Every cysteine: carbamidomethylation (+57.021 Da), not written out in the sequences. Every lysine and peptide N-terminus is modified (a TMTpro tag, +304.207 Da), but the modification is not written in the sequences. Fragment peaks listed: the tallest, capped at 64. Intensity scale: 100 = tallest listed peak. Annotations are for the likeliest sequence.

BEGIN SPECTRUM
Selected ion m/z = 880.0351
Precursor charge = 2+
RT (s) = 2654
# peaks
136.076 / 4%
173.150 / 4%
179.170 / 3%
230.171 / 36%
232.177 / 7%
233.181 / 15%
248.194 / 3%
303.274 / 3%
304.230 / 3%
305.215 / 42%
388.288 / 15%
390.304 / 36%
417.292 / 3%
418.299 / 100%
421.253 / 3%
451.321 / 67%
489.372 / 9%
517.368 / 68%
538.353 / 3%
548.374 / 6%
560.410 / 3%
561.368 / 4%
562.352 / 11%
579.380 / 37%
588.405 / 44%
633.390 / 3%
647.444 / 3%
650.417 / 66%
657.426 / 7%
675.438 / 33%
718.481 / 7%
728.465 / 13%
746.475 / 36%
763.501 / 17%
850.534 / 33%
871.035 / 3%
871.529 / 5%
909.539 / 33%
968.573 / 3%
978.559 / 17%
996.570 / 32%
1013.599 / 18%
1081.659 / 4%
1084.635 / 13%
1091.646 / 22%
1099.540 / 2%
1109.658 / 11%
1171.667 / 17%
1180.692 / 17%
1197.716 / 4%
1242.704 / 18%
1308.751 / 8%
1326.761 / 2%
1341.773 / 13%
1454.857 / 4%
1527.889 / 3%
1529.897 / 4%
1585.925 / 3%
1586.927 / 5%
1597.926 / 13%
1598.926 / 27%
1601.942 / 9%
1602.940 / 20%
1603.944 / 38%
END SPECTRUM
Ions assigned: 451.32 [y1], 579.38 [y2], 650.42 [y3], 763.50 [y4], 850.53 [y5], 1013.60 [y6], 1084.64 [y7], 1171.67 [y8], 1242.70 [y9], 1341.77 [y10], 418.30 [b1], 517.37 [b2], 588.41 [b3], 675.44 [b4], 746.48 [b5], 909.54 [b6], 996.57 [b7], 1109.66 [b8], 1180.69 [b9], 1308.75 [b10], 561.37 [y2-18], 562.35 [y2-17], 633.39 [y3-17], 657.43 [b4-18], 728.47 [b5-18], 978.56 [b7-18], 1091.65 [b8-18], 390.30 [a1], 489.37 [a2], 560.41 [a3], 647.44 [a4], 718.48 [a5], 968.57 [a7], 1081.66 [a8], 871.04 [prec-18^2+], 871.53 [prec-17^2+], 136.08 [imm(Y)], 305.22 [tag ion]
Matches: {"LVASAYSIAQK": 0.99}
Chemical formula: C68[13C]14H137N15[15N]4O22 | Mass error: +1.1 ppm | Share of listed intensity explained: 78% | Backbone bonds with an ion: 10 of 10 | Protein: 3'(2'),5'-bisphosphate nucleotidase 1 (BPNT1, O95861) | Taxon: Homo sapiens | Stretches of unproven order: none

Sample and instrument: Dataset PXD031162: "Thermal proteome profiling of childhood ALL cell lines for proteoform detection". Sample from Homo sapiens. Experimental condition: material: cells; health: childhood B cell precursor acute lymphoblastic leukemia; extract: soluble protein after heat treatment; fraction: 57. Peptides were produced with trypsin as the protease. Setup: Q Exactive HF, HCD.